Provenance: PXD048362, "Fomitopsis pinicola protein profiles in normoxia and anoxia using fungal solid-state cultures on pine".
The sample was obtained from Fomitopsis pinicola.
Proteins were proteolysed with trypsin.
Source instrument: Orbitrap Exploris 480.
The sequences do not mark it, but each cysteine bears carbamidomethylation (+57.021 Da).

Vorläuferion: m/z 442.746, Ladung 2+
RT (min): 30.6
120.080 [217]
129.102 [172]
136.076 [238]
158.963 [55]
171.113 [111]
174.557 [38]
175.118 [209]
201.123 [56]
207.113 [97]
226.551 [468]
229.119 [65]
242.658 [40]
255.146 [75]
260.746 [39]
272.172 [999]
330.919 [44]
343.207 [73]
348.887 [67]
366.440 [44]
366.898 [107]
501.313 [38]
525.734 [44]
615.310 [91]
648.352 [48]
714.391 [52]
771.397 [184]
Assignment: IGVEVDPR
Chance of being right: 99%
PTMs: none
Elemental formula: C38H65N11O13
Calculated mass: 883.4763 Da
Intensity explained: 50%
Backbone bonds with an ion: 5 of 7
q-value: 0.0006
Identified fragments: 175.118 [y1], 272.172 [y2], 615.310 [y5], 714.391 [y6], 771.397 [y7], 171.113 [b2], 255.146 [y2-NH3], 201.123 [VE-CO internal], 229.119 [VE internal]